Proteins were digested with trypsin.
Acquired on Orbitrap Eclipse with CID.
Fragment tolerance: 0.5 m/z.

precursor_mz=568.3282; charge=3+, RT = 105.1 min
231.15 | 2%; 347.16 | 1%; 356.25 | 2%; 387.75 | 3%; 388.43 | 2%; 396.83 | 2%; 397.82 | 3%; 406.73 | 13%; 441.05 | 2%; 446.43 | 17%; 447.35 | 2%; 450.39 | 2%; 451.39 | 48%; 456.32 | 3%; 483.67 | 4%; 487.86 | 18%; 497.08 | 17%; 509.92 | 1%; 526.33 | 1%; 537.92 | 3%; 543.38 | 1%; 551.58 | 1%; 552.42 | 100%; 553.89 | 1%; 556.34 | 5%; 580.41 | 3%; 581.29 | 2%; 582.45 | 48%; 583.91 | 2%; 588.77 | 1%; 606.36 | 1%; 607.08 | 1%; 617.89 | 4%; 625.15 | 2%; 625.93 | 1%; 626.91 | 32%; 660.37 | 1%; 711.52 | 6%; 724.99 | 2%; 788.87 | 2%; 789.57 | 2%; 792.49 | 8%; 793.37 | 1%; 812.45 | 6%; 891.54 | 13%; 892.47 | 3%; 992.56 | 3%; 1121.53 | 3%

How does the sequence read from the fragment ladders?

For precursor m/z 568.3282 and charge 3+: neutral mass 1701.963 Da.

y ladder as read from the C-terminus, with water plus a proton (19.018) as the base:
y1 451.39: +432.37 = K(+304.21)
y2 582.45: +131.06 = M
y3 711.52: +129.07 = E
y4 812.45: +100.93 = T
Mass difference, last y ion to MH+: 890.52 = an unread stretch

Starting from a proton (1.007), the b series reads from the N-terminus:
b? 606.36: +605.35 = a gap that fits D + W, after taking off the terminal +304.21 (order open)
b? 792.49: +186.13 = W
b? 891.54: +99.05 = V
b? 992.56: +101.02 = T
b? 1121.53: +128.97 = E
What is left from the last b ion to MH+ less water: 563.43 = a gap that fits K(+304.21) + M (order open)

Combined: {605.35}WVTEMK[TMTpro]. These steps give only the mass of each gap.

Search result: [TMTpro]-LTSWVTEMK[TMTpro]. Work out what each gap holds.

605.35 Da is [TMTpro]-LTS, whose residues add up to 605.371.
The whole peptide comes to 1701.962 Da, against 1701.963 measured.

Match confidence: firm, 99%
Peaks accounted for:
387.75	b4-H2O++
396.83	b4++
397.82	y4-H2O++
406.73	y4++
446.43	b5++
451.39	y1
456.32	y5++
487.86	b6-H2O++
497.08	b6++
552.42	b7-H2O++
582.45	y2
583.91	y7-H2O++
606.36	b3
617.89	b8-H2O++
626.91	b8++
711.52	y3
792.49	b4
793.37	b4 M+1
812.45	y4
891.54	b5
892.47	b5 M+1
992.56	b6
1121.53	b7